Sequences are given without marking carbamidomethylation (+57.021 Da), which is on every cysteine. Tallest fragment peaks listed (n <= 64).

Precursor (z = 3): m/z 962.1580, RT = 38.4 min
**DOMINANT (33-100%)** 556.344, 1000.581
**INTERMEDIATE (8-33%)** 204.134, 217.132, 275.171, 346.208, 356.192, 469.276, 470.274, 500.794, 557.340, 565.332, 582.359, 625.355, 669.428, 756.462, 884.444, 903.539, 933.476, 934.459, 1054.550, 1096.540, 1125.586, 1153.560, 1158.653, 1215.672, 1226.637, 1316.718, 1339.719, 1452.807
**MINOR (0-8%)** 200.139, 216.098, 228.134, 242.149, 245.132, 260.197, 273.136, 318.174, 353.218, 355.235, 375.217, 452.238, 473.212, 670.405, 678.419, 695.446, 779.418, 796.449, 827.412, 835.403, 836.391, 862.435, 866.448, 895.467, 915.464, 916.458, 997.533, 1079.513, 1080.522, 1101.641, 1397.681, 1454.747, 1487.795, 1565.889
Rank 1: LGFSTNNKAYGPFGNTGGTPFSLPIAAGK (99%)
Precursor mass error: -1.2 ppm
Cleavages seen: 15 of 28
Source protein: (wild Malaysian banana) hypothetical protein (GSMUA_228920.1, A0A804KI35)
Protein positions: 92-120
Assigned peaks:
int. KA	200.139
y2	204.134
int. TN	216.098
y3	275.171
y4	346.208
int. PIAA	353.218
y10^2+	500.794
y6	556.344
y7	669.428
y8	756.462
b16^2+	835.403
b8	862.435
y18^2+	866.448
b9-H2O	915.464
b9-NH3	916.458
b9	933.476
y10	1000.581
b10-NH3	1079.513
b10-NH3 M+1	1080.522
b10	1096.540
b11	1153.560
y12	1158.653
y13	1215.672
y14	1316.718
b13	1397.681
y16	1487.795

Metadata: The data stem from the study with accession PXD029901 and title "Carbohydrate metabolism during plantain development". Material from Musa AAB Group was analysed. Experimental condition: material: fruit pulp; extract: phenol extraction, ammonium acetate precipitation, tryptic digest. Protein digestion was performed with trypsin. Acquisition instrument: Q Exactive.